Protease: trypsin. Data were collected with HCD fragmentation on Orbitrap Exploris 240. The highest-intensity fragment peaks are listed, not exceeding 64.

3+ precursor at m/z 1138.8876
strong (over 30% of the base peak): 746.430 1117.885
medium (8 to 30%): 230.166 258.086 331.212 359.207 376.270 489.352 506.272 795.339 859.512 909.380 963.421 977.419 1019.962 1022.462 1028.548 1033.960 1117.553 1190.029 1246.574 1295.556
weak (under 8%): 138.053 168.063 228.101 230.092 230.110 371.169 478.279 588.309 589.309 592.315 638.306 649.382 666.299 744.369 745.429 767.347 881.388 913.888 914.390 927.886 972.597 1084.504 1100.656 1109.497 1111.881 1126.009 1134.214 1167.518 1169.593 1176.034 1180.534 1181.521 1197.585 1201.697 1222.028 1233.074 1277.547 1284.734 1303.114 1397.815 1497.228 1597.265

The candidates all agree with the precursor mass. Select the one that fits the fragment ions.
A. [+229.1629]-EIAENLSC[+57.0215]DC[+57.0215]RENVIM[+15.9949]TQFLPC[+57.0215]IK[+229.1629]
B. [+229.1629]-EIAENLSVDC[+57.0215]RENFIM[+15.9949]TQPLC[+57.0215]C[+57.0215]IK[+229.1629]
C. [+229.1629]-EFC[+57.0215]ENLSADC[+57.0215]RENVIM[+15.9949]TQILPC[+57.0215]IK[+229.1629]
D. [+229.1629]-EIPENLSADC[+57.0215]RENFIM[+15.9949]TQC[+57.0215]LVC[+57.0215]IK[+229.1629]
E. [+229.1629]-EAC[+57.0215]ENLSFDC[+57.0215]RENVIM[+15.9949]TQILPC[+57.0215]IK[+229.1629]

C, i.e. [+229.1629]-EFC[+57.0215]ENLSADC[+57.0215]RENVIM[+15.9949]TQILPC[+57.0215]IK[+229.1629].

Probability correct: 99%
Ions assigned: 376.27 [y1]; 489.35 [y2]; 649.38 [y3]; 746.43 [y4]; 859.51 [y5]; 972.60 [y6]; 1100.66 [y7]; 1201.70 [y8]; 359.21 [b1]; 506.27 [b2]; 666.30 [b3]; 795.34 [b4]; 909.38 [b5]; 1022.46 [b6]; 1109.50 [b7]; 1180.53 [b8]; 1295.56 [b9]; 927.89 [b13++]; 977.42 [b14++]; 1033.96 [b15++]; 1222.03 [b18++]; 1284.73 [y9-CH4SO]; 1397.82 [y10-CH4SO]; 1277.55 [b9-H2O]; 331.21 [a1]; 478.28 [a2]; 638.31 [a3]; 767.35 [a4]; 881.39 [a5]; 1117.55 [precursor-CH4SO+++]; 230.09 [int(PC[+57.0215]-CO)]; 230.11 [int(TQ)]; 258.09 [int(PC[+57.0215])]; 371.17 [int(LPC[+57.0215])]; 230.17 [whole tag]; 1117.89 [precursor-CH4SO+++ M+1]